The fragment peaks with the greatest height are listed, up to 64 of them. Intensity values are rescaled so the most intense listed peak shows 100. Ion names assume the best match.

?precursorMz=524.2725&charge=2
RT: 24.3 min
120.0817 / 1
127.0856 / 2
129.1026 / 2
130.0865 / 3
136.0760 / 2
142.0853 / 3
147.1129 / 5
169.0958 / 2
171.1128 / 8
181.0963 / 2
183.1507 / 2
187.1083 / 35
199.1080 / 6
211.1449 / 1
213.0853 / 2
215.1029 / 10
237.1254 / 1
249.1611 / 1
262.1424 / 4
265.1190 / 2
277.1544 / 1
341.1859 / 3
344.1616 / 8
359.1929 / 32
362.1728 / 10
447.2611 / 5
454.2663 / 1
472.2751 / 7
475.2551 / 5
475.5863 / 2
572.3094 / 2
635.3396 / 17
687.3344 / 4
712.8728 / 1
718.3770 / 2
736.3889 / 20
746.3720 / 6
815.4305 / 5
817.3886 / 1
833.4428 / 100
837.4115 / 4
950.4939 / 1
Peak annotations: 129.1026: y1-18, 130.0865: y1-17, 136.0760: imm. Y, 147.1129: y1, 171.1128: internal PT-28, 181.0963: internal PT-18, 183.1507: internal LP-28, 187.1083: a2, 199.1080: internal PT, 211.1449: internal LP, 213.0853: internal PD, 215.1029: b2, 237.1254: internal TY-28, 249.1611: internal YL-28, 262.1424: y2, 265.1190: internal TY, 277.1544: internal YL, 341.1859: y3-18, 344.1616: internal PTY-18, 359.1929: y3, 362.1728: internal PTY, 454.2663: y4-18, 472.2751: y4, 475.2551: internal PTYL, 572.3094: internal PTYLP, 635.3396: y5, 687.3344: internal PTYLPD, 718.3770: y6-18, 736.3889: y6, 815.4305: y7-18, 833.4428: y7
Ranking:
* DVPTYLPDK (firm)
PTMs: none; Monoisotopic mass: 1046.5284 Da; Backbone bonds with an ion: 7 of 8; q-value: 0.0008; From protein: Porphobilinogen deaminase, chloroplastic (LOC101507842, A0A1S2YJX9); Position in protein: 144-152; Neutral mass: 1046.530 Da; Order not fixed by the main ion series: D1-V2

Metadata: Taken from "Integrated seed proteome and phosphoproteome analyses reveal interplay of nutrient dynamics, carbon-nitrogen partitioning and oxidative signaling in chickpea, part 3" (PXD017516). Sample source (organism): Cicer arietinum. Proteins were cut into peptides with trypsin. Measurements were performed with TripleTOF 6600 as the instrument.